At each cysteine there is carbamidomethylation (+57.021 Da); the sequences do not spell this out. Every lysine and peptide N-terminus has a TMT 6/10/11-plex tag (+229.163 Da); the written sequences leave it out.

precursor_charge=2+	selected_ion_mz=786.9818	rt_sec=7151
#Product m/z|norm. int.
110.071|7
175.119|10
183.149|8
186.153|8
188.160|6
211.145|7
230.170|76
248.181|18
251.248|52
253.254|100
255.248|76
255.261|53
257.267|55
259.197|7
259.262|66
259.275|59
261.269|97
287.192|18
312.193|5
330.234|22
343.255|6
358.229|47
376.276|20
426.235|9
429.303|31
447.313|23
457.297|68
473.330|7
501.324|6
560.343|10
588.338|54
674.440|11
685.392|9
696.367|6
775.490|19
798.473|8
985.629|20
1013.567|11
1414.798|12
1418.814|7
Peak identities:
230.170: cleaved tag
259.197: a1
287.192: b1
312.193: internal-PIT
330.234: a2
358.229: b2
376.276: y1
426.235: internal-PITN
429.303: a3
447.313: y2
457.297: b3
560.343: a4
588.338: b4
674.440: y4
685.392: b5
775.490: y5
798.473: b6
985.629: y7
1013.567: b8
Putative peptide: GAVMPITNIAK
Conf.: firm, 99%
Modified residues: only the fixed ones
Chemical formula: C65[13C]8H127N15[15N]2O18S
Precursor mass error: +1.0 ppm
Species: Mytilus galloprovincialis
Order not fixed by the main ion series: none

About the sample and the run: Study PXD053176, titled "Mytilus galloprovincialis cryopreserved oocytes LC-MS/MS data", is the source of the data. The sample derives from Mytilus galloprovincialis. The sample: material: oocytes; multiplexed conditions: seawater control, DMSO 1.5 M, ethylene glycol 1.5 M, each cryoprotectant with flash freezing or monitored slow freezing; fraction: 8. Digestion of the proteins employed trypsin. Tandem mass spectra were obtained on LTQ Orbitrap Elite.